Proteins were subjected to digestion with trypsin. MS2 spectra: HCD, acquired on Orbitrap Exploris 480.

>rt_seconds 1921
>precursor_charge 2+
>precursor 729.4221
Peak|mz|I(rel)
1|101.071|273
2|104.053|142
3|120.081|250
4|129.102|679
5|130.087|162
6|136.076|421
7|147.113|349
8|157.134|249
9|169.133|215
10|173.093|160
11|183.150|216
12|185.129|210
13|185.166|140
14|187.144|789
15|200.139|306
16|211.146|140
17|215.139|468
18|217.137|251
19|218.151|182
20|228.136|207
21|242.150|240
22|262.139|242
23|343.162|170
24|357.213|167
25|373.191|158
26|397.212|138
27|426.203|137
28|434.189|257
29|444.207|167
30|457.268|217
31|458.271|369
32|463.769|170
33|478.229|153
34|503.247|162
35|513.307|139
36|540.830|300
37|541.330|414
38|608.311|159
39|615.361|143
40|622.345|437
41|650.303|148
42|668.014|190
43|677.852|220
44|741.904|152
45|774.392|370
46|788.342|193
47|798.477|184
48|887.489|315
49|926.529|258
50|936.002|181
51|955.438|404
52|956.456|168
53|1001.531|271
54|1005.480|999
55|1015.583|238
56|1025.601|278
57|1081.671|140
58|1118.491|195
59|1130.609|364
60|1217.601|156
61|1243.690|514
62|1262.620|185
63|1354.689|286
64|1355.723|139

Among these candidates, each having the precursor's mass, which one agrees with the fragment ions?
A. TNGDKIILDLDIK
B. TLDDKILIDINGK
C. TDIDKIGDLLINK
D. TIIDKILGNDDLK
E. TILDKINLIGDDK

(E)

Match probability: 90%
Peak assignments: y1-H2O at 129.102 | y1-NH3 at 130.087 | y1 at 147.113 | a2 at 187.144 | b2 at 215.139 | y2 at 262.139 | internal LDK at 357.213 | y4 at 434.189 | b10²⁺ at 541.330 | y11²⁺ at 622.345 | y7 at 774.392 | b7 at 798.477 | y8 at 887.489 | y9 at 1015.583 | b10 at 1081.671 | y10 at 1130.609 | y11 at 1243.690